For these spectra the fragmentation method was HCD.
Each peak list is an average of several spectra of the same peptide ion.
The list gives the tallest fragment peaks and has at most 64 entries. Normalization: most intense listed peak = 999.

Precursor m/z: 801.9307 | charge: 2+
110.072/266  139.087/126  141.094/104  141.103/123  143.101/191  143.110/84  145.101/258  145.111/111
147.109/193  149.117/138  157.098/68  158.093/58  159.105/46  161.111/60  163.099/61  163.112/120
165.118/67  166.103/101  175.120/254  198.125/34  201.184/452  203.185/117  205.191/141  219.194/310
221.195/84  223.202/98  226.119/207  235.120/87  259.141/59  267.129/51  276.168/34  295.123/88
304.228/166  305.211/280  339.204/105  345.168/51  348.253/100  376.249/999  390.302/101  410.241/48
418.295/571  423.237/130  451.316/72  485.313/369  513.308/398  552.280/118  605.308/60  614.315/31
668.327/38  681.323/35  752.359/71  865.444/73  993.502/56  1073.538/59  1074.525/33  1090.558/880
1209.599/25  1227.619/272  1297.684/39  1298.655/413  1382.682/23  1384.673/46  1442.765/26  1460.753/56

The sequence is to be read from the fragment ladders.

Precursor (2+) at m/z 801.9307: neutral mass 1601.847 Da.

y ions in order from the C-terminus, measured from water plus a proton (19.018):
y1 175.120: +156.102 = R
y2 276.168: +101.048 = T
y3 423.237: +147.069 = F
y4 552.280: +129.043 = E
y5 681.323: +129.043 = E
y6 752.359: +71.036 = A
y7 865.444: +113.085 = L/I
y8 993.502: +128.058 = Q
y9 1090.558: +97.056 = P
y10 1227.619: +137.061 = H
Step from the final y ion to the whole peptide (MH+): 375.24 = A with the terminal +304.21

The b series goes from the N-terminus, and its starting value is a proton (1.007):
b1 376.249: +375.242 = A with the terminal +304.21
b2 513.308: +137.059 = H

Matched to [iTRAQ8plex]-AHPQLAEEFTR, 1601.847 Da calc. Telling L from I takes more than these masses.

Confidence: firm, 99%
Fragment assignments:
* 175.120 = y1
* 276.168 = y2
* 423.237 = y3
* 552.280 = y4
* 681.323 = y5
* 752.359 = y6
* 865.444 = y7
* 993.502 = y8
* 1090.558 = y9
* 1227.619 = y10
* 614.315 = y10++
* 376.249 = b1
* 513.308 = b2
* 158.093 = y1-NH3
* 259.141 = y2-NH3
* 1073.538 = y9-NH3
* 1209.599 = y10-H2O
* 605.308 = y10-H2O++
* 348.253 = a1
* 485.313 = a2
* 198.125 = int PQ-CO
* 226.119 = int PQ
* 235.120 = int HP
* 339.204 = int PQL
* 410.241 = int PQLA
* 668.327 = int PQLAEE
* 110.072 = Imm-H
* 305.211 = cleaved tag
* 1074.525 = y9-NH3 isotope